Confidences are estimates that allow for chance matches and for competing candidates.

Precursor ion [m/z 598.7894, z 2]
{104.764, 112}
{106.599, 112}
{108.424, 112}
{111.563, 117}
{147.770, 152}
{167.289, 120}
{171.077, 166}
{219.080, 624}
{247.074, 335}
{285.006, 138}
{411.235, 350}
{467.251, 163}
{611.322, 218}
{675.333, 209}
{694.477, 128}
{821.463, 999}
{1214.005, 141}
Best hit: DMEPIQHAQK [0.90]
Modified residues: none; Error: -1.1 ppm; Bond coverage: 3 of 9; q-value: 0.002; Organism: Eubacterium maltosivorans; Order not fixed by the main ion series: D1-M2, P4-I5, Q6-K10
Labelled peaks:
821.46	y7
219.08	a2
411.24	y7++
247.07	b2
611.32	y5
467.25	y8-NH3++

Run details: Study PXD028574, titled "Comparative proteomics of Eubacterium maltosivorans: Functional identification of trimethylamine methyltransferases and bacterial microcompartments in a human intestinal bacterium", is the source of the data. Material from Eubacterium maltosivorans was analysed. Experimental condition: material: cells; medium: basal medium with 2.5 g/L peptone and 2.5 g/L yeast extract; treatment: betaine; dose: 20 mM; time: late exponential phase. Enzyme: trypsin. Fragmentation by HCD; spectra measured on Orbitrap Exploris 480.